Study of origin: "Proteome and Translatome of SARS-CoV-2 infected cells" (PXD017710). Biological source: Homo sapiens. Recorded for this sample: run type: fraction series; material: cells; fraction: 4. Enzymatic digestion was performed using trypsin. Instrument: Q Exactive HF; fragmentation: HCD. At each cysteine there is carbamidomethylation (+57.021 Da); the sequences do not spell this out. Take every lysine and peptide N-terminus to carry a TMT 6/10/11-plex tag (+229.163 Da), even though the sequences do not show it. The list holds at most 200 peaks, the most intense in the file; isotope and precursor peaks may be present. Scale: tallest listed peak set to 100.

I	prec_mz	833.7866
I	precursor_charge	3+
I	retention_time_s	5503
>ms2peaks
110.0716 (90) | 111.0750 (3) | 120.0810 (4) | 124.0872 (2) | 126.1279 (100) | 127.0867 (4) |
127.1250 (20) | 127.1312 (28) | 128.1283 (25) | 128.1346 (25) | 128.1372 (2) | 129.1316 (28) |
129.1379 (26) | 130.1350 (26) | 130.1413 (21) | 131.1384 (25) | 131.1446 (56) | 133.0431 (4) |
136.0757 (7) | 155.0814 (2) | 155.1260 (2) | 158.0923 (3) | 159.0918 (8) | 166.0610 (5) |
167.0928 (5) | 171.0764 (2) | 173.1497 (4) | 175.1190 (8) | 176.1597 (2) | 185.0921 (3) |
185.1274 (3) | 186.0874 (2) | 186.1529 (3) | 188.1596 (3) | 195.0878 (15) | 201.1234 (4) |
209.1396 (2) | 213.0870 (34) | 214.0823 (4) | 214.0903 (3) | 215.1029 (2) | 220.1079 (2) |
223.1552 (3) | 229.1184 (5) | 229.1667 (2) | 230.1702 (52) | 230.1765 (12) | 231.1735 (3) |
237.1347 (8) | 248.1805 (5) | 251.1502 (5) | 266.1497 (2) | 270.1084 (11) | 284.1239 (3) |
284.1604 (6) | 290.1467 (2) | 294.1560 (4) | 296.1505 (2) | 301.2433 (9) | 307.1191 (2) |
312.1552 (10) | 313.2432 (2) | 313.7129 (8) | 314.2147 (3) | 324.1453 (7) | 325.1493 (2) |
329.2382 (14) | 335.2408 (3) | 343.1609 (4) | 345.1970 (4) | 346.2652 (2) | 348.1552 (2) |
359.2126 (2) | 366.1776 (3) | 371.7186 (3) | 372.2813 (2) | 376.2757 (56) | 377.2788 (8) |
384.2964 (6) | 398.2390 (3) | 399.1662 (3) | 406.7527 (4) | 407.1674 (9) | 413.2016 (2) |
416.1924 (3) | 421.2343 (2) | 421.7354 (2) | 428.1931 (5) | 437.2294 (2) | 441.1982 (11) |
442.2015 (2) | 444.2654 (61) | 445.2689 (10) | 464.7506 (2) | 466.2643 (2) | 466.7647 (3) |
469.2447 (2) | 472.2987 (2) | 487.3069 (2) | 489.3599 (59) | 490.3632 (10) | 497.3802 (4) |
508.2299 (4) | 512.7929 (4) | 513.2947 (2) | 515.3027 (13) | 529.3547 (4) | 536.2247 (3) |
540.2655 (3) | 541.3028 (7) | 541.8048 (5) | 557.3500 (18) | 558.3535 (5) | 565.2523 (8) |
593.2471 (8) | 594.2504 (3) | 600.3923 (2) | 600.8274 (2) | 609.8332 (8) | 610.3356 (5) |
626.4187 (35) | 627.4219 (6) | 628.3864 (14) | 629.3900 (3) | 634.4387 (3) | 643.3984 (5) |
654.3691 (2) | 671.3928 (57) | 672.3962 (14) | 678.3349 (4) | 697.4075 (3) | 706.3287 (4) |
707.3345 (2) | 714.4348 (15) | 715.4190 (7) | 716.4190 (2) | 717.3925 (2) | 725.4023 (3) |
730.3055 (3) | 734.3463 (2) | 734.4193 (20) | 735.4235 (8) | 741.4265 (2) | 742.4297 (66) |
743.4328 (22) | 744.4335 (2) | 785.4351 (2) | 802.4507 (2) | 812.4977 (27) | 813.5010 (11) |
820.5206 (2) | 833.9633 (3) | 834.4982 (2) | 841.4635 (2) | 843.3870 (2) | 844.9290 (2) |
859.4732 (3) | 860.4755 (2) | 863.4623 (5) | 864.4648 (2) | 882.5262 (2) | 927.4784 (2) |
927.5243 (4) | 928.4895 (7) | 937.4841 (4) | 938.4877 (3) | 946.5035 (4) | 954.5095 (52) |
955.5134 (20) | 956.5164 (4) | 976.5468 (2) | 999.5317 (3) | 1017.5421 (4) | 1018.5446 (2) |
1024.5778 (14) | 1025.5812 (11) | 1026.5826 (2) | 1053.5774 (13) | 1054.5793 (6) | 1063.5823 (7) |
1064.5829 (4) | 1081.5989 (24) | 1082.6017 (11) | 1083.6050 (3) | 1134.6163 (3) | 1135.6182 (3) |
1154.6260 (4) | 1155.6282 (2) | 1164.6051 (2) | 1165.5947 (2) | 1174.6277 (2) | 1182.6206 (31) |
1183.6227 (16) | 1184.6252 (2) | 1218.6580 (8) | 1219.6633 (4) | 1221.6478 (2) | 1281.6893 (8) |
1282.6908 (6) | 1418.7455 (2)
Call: VDINAPDVEVHGPDWHLK (0.99)
Mods: only the fixed ones | Theoretical neutral mass: 2498.3324 Da | Mass error: +2.2 ppm | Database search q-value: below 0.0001 | Taxon: Homo sapiens | Measured neutral mass: 2498.338 Da
Peak annotations: 126.1279 tag reporter, 110.0716 H immonium, 742.4297 b5, 444.2654 b2, 489.3599 y2, 671.3928 b4, 131.1446 tag reporter, 376.2757 y1, 230.1702 tag ion, 954.5095 b7, 626.4187 y3, 213.0870 internal PD, 1182.6206 b9, 129.1316 tag reporter, 127.1312 tag reporter, 812.4977 y4, 130.1350 tag reporter, 129.1379 tag reporter, 131.1384 tag reporter, 128.1283 tag reporter, 128.1346 tag reporter, 1081.5989 y7, 743.4328 b5 M+1, 130.1413 tag reporter, 127.1250 tag reporter, 955.5134 b7 M+1, 557.3500 b3, 1183.6227 b9 M+1, 195.0878 internal HG, 714.4348 a5, 329.2382 b1, 1024.5778 y6, 672.3962 b4 M+1, 1053.5774 b8, 813.5010 y4 M+1, 1082.6017 y7 M+1, 270.1084 internal GPD, 1025.5812 a8, 441.1982 internal PDVE, 312.1552 internal PDV, 490.3632 y2 M+1, 445.2689 b2 M+1, 407.1674 internal HGPD, 301.2433 a1, 377.2788 y1 M+1, 1281.6893 b10, 609.8332 y8^2+, 1218.6580 y8, 159.0918 W immonium, 237.1347 internal VH, 313.7129 y3^2+, 324.1453 internal WH, 541.3028 y7^2+, 1063.5823 y7-H2O, 1282.6908 b10 M+1, 627.4219 y3 M+1, 1054.5793 b8 M+1, 229.1184 internal DI, 251.1502 internal HL, 643.3984 a4, 610.3356 y8^2+ M+1, 167.0928 internal HG-CO, 541.8048 y7^2+ M+1, 558.3535 b3 M+1, 201.1234 internal DI-CO, 1219.6633 y8 M+1, 512.7929 y6^2+, 956.5164 b7 M+2, 927.5243 y5, 294.1560 internal VHG, 1154.6260 a9, 529.3547 a3, 406.7527 y4^2+, 1064.5829 y7-H2O M+1, 127.0867 internal GP-CO, 343.1609 internal DIN, 214.0903 internal PD M+1, 725.4023 b5-NH3, 536.2247 internal PDWH, 398.2390 y4-NH3^2+, 284.1239 internal APD, 231.1735 tag ion M+1, 366.1776 internal EVH, 399.1662 internal PDW, 185.0921 internal PD-CO, 111.0750 H immonium M+1, 158.0923 internal NA-CO, 1083.6050 y7 M+2, 314.2147 y3^2+ M+1, 223.1552 internal HL-CO, 540.2655 internal PDVEV, 155.0814 internal GP, 437.2294 internal WHL, 513.2947 y6^2+ M+1, 1184.6252 b9 M+2, 1165.5947 b9-NH3, 442.2015 internal PDVE M+1, 215.1029 internal DV, 600.8274 y8-H2O^2+, 296.1505 internal WH-CO, 654.3691 b4-NH3, 325.1493 internal WH M+1, 744.4335 b5 M+2, 1155.6282 a9 M+1, 1026.5826 a8 M+1, 128.1372 tag reporter, 1418.7455 b11, 209.1396 internal VH-CO, 1164.6051 b9-H2O, 186.0874 internal NA